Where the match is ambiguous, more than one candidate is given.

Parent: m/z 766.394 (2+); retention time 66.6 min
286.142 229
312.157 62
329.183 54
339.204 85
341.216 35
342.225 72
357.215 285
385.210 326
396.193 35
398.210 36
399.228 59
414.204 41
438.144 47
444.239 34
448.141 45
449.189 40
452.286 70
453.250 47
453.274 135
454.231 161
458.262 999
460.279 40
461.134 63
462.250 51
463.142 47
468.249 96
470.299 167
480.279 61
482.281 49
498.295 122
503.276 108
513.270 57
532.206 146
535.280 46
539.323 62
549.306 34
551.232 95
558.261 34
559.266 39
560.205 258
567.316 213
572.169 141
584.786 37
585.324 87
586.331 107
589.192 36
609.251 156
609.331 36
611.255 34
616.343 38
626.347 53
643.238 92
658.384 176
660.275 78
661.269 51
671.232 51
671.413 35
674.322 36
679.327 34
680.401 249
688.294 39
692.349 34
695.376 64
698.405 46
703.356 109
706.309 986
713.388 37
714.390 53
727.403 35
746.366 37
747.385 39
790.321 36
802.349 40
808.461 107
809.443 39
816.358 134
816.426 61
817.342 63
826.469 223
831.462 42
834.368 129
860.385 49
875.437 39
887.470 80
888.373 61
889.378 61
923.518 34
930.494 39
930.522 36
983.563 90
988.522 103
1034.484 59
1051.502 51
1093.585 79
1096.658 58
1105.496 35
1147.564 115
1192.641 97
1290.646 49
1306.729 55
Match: LGDVISIQPC[Trioxidation]PDVK
ID confidence: 0.90
Modified residues: trioxidation on C10 | Elemental formula: C65H110N16O24S | Cleavages seen: 8 of 13 | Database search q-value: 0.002 | Protein match: Transitional endoplasmic reticulum ATPase (VCP, P55072) | Position in protein: 96-109 | Taxon: Homo sapiens | Measured neutral mass: 1530.773 Da | Residues whose order the peaks leave open: L1-D3, P11-K14
Peak labels: {"458.262": "y4", "706.309": "y6", "385.210": "b4", "357.215": "a4", "560.205": "int. PC[Trioxidation]PDV", "680.401": "b7-H2O", "286.142": "b3", "826.469": "b8", "567.316": "b6-H2O", "470.299": "a5", "609.251": "y5", "816.358": "y7-H2O", "834.368": "y7", "498.295": "b5", "1147.564": "y10", "808.461": "b8-H2O", "585.324": "b6", "339.204": "int. IQP", "461.134": "int. PC[Trioxidation]PD", "817.342": "y7-NH3", "312.157": "int. PDV", "480.279": "b5-H2O", "1034.484": "y9", "329.183": "int. SIQ", "698.405": "b7", "688.294": "y6-H2O", "809.443": "b8-NH3", "923.518": "b9"}

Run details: The origin of the sample is Homo sapiens. Sample details: material: cerebral cortex; clinical group: Alzheimer disease; extract: sarkosyl-insoluble fraction. For digestion, trypsin was used. The instrument used was timsTOF Pro.